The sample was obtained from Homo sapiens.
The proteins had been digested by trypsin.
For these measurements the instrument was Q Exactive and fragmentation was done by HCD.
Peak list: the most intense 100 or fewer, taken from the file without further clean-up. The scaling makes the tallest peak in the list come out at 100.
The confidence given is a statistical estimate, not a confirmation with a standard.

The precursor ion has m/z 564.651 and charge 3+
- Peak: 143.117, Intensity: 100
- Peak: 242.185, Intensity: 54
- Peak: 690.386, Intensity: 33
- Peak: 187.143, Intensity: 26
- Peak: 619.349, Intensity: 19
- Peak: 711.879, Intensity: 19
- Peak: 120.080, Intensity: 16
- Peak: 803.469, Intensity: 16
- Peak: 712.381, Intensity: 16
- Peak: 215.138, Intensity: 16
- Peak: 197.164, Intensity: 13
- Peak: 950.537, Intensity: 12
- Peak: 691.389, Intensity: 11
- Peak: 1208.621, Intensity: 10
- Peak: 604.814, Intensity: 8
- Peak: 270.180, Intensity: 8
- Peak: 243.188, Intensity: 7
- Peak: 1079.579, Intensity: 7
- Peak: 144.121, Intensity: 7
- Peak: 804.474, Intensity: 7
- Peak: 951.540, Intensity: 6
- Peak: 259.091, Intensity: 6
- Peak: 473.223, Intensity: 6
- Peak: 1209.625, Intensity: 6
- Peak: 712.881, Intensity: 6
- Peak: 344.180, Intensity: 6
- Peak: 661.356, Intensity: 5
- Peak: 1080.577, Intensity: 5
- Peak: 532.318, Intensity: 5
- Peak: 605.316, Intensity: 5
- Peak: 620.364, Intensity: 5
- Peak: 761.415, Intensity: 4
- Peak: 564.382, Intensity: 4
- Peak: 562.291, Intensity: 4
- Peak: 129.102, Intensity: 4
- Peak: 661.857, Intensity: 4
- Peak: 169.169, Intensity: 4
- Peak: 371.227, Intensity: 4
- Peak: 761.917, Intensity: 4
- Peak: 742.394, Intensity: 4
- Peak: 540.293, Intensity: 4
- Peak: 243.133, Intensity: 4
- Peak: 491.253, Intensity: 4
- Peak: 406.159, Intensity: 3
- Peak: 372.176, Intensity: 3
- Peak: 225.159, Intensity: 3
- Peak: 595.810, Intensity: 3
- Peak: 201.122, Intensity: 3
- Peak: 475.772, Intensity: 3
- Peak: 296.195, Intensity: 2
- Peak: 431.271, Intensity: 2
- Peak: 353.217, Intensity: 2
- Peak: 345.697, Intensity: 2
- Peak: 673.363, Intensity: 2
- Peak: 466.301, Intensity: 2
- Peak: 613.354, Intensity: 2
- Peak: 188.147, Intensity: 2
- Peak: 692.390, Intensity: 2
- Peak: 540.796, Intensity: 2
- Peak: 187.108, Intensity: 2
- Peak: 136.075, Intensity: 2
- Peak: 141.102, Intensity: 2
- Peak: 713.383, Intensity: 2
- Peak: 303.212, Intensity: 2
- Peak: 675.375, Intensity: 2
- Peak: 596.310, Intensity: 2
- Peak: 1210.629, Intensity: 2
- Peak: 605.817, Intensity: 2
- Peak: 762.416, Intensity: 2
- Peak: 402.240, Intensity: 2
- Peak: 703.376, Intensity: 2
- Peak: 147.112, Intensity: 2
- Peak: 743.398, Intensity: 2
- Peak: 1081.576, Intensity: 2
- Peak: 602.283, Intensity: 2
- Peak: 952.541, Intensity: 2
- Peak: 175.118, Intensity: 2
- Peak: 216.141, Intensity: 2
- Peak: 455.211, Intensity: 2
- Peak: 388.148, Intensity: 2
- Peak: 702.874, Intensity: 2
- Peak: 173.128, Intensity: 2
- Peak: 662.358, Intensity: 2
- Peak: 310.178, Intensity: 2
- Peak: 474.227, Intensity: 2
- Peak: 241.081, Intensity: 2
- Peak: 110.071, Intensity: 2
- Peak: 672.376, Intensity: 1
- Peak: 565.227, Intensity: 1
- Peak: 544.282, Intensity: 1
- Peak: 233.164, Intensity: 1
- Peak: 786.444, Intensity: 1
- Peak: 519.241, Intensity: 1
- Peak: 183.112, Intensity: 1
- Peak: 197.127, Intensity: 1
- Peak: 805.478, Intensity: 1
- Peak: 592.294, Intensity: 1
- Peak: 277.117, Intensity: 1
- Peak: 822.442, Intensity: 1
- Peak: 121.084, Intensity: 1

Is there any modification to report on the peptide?
Yes. Modification list: carbamidomethylation on the N-terminus.

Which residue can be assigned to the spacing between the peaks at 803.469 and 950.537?
The residue mass of phenylalanine (F) is 147.068, which matches the gap of 147.068.

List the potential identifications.
(cam)-LVTLEEFLASTQRK (good, 90%)

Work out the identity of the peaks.
120.08 is immonium F, 121.08 is immonium F iso1, 129.10 is y1-H2O, 143.12 is a1, 144.12 is a1 iso1, 147.11 is y1, 173.13 is VT-CO internal, 183.11 is VT-H2O internal, 187.14 is TL-CO internal, 188.15 is TL-CO internal iso1, 197.13 is TL-H2O internal, 201.12 is VT internal, 215.14 is TL internal, 216.14 is TL internal iso1, 241.08 is EE-H2O internal, 242.19 is a2, 243.13 is LE internal, 243.19 is a2 iso1, 259.09 is EE internal, 270.18 is b2, 277.12 is EF internal, 303.21 is y2, 310.18 is y5++, 344.18 is TLE internal, 345.70 is y6++, 353.22 is b3-H2O, 371.23 is b3, 372.18 is LEE internal, 388.15 is EEF-H2O internal, 402.24 is y7++, 406.16 is EEF internal, 431.27 is y3, 466.30 is b4-H2O, 473.22 is TLEE internal, 474.23 is TLEE internal iso1, 475.77 is y8++, 519.24 is LEEF internal, 532.32 is y4, 540.29 is y9++, 540.80 is y9++ iso1, 595.81 is y10-H2O++, 596.31 is y10-H2O++ iso1, 604.81 is y10++, 605.32 is y10++ iso1, 605.82 is y10++ iso2, 613.35 is b5, 619.35 is y5, 661.36 is y11++, 661.86 is y11++ iso1, 662.36 is y11++ iso2, 672.38 is y6-H2O, 673.36 is y6-NH3, 690.39 is y6, 691.39 is y6 iso1, 692.39 is y6 iso2, 702.87 is y12-H2O++, 703.38 is y12-H2O++ iso1, 711.88 is y12++, 712.38 is y12++ iso1, 712.88 is y12++ iso2, 713.38 is y12++ iso3, 742.39 is b6, 743.40 is b6 iso1, 761.42 is y13++, 761.92 is y13++ iso1, 762.42 is y13++ iso2, 786.44 is y7-NH3, 803.47 is y7, 804.47 is y7 iso1, 805.48 is y7 iso2, 950.54 is y8, 951.54 is y8 iso1, 952.54 is y8 iso2, 1079.58 is y9, 1080.58 is y9 iso1, 1081.58 is y9 iso2, 1208.62 is y10, 1209.63 is y10 iso1, 1210.63 is y10 iso2